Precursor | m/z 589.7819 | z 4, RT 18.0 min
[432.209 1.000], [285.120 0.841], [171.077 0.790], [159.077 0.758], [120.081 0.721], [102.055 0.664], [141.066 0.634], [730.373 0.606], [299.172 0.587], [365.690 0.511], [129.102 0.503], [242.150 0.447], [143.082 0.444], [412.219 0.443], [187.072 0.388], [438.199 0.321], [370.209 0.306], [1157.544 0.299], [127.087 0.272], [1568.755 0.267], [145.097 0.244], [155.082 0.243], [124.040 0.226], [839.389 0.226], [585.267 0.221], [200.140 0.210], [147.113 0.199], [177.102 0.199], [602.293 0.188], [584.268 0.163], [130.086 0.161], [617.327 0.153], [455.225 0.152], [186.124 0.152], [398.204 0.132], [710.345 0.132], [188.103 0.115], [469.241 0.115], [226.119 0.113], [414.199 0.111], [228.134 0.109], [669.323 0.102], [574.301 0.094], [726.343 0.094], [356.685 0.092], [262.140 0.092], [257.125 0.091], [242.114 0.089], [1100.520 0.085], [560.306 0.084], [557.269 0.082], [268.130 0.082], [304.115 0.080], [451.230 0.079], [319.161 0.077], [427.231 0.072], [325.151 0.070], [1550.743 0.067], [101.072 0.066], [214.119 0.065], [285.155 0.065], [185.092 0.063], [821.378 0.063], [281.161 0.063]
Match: GEP[Oxidation]GNIGFP[Oxidation]GP[Oxidation]KGPSGEP[Oxidation]GKP[Oxidation]GDK, fair
Observed mass: 2355.098 Da
Annotation:
[432.209 1.000] = y(4), [285.120 0.841] = int(P[Oxidation]GN), [171.077 0.790] = ?, [159.077 0.758] = a(2), [120.081 0.721] = immonium F, [102.055 0.664] = immonium E, [141.066 0.634] = ?, [730.373 0.606] = y(7), [299.172 0.587] = int(GP[Oxidation]K), [365.690 0.511] = y(7)++, [129.102 0.503] = y(1)-H2O, [242.150 0.447] = ?, [143.082 0.444] = ?, [412.219 0.443] = int(P[Oxidation]GP[Oxidation]K), [187.072 0.388] = b(2), [438.199 0.321] = ?, [370.209 0.306] = int(KGPS), [1157.544 0.299] = y(12), [127.087 0.272] = ?, [1568.755 0.267] = y(16), [145.097 0.244] = ?, [155.082 0.243] = ?, [124.040 0.226] = ?, [839.389 0.226] = ?, [585.267 0.221] = ?, [200.140 0.210] = ?, [147.113 0.199] = y(1), [177.102 0.199] = ?, [602.293 0.188] = int(P[Oxidation]GNIGF), [584.268 0.163] = b(6), [130.086 0.161] = y(1)-NH3, [617.327 0.153] = y(6), [455.225 0.152] = int(P[Oxidation]GNIG), [186.124 0.152] = ?, [398.204 0.132] = int(P[Oxidation]GNI), [710.345 0.132] = ?, [188.103 0.115] = ?, [469.241 0.115] = int(P[Oxidation]GP[Oxidation]KG), [226.119 0.113] = ?, [414.199 0.111] = y(4)-H2O, [228.134 0.109] = ?, [669.323 0.102] = ?, [574.301 0.094] = ?, [726.343 0.094] = ?, [356.685 0.092] = y(7)-H2O++, [262.140 0.092] = y(2), [257.125 0.091] = ?, [242.114 0.089] = int(GPS), [1100.520 0.085] = y(11), [560.306 0.084] = y(5), [557.269 0.082] = ?, [268.130 0.082] = ?, [304.115 0.080] = ?, [451.230 0.079] = ?, [319.161 0.077] = y(3), [427.231 0.072] = ?, [325.151 0.070] = ?, [1550.743 0.067] = y(16)-H2O, [101.072 0.066] = ?, [214.119 0.065] = ?, [285.155 0.065] = int(GNI), [185.092 0.063] = ?, [821.378 0.063] = ?, [281.161 0.063] = ?

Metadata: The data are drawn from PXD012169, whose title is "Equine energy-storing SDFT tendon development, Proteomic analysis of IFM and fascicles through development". Taxonomy: Equus caballus. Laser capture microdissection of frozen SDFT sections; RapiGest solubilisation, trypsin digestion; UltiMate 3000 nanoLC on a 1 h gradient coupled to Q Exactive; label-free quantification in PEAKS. The sample was digested using trypsin. Spectra from Q Exactive.